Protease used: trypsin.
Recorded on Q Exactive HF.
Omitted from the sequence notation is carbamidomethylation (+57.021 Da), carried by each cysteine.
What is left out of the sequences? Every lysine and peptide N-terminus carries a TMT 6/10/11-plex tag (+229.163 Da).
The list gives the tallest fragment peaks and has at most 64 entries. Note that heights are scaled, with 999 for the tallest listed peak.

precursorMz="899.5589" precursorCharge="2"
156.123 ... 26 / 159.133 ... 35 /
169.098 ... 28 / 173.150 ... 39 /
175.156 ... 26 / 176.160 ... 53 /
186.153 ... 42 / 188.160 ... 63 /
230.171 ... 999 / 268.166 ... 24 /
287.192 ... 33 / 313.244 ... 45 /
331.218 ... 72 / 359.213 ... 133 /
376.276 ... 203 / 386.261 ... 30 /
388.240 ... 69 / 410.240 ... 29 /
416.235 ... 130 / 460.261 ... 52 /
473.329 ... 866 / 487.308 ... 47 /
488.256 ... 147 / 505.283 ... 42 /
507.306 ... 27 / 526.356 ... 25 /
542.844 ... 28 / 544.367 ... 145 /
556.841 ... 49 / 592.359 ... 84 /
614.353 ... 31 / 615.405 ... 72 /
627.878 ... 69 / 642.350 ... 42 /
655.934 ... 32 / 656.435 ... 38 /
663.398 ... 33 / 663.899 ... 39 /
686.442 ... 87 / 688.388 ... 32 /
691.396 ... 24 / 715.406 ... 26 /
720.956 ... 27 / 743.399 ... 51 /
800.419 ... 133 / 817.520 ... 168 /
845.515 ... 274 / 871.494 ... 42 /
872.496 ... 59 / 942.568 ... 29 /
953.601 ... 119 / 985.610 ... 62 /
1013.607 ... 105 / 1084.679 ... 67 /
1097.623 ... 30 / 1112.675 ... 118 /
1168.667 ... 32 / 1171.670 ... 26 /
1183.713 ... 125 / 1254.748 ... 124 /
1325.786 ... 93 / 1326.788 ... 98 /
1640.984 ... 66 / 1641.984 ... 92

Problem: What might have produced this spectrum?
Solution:
- EEKPAVAAAPK 0.99

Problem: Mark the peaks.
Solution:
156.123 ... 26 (?) / 159.133 ... 35 (?) /
169.098 ... 28 (internal PA) / 173.150 ... 39 (?) /
175.156 ... 26 (?) / 176.160 ... 53 (?) /
186.153 ... 42 (?) / 188.160 ... 63 (?) /
230.171 ... 999 (cleaved tag) / 268.166 ... 24 (internal PAV) /
287.192 ... 33 (?) / 313.244 ... 45 (?) /
331.218 ... 72 (a1) / 359.213 ... 133 (b1) /
376.276 ... 203 (y1) / 386.261 ... 30 (?) /
388.240 ... 69 (?) / 410.240 ... 29 (internal PAVAA) /
416.235 ... 130 (?) / 460.261 ... 52 (a2) /
473.329 ... 866 (y2) / 487.308 ... 47 (internal EK) /
488.256 ... 147 (b2) / 505.283 ... 42 (?) /
507.306 ... 27 (b5 2+) / 526.356 ... 25 (y3-H2O) /
542.844 ... 28 (?) / 544.367 ... 145 (y3) /
556.841 ... 49 (b6 2+) / 592.359 ... 84 (b7 2+) /
614.353 ... 31 (?) / 615.405 ... 72 (y4) /
627.878 ... 69 (b8 2+) / 642.350 ... 42 (?) /
655.934 ... 32 (y9 2+) / 656.435 ... 38 (y9 2+ iso1) /
663.398 ... 33 (b9 2+) / 663.899 ... 39 (b9 2+ iso1) /
686.442 ... 87 (y5) / 688.388 ... 32 (?) /
691.396 ... 24 (?) / 715.406 ... 26 (?) /
720.956 ... 27 (?) / 743.399 ... 51 (?) /
800.419 ... 133 (?) / 817.520 ... 168 (a3) /
845.515 ... 274 (b3) / 871.494 ... 42 (?) /
872.496 ... 59 (?) / 942.568 ... 29 (b4) /
953.601 ... 119 (y8) / 985.610 ... 62 (a5) /
1013.607 ... 105 (b5) / 1084.679 ... 67 (a6) /
1097.623 ... 30 (?) / 1112.675 ... 118 (b6) /
1168.667 ... 32 (?) / 1171.670 ... 26 (?) /
1183.713 ... 125 (b7) / 1254.748 ... 124 (b8) /
1325.786 ... 93 (b9) / 1326.788 ... 98 (b9 iso1) /
1640.984 ... 66 (?) / 1641.984 ... 92 (?)

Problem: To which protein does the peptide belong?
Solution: Alpha-crystallin B chain (Cryab, P23927), residues 164 to 174.

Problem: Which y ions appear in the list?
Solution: y1, y2, y3, y4, y5, y8 and y9.

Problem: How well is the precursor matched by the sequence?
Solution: The calculated m/z is 899.5557, so the error is +3.5 ppm.

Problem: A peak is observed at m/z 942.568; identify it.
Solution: The peak at m/z 942.568 belongs to b4, i.e. the first 4 residues (EEKP), charge 1+.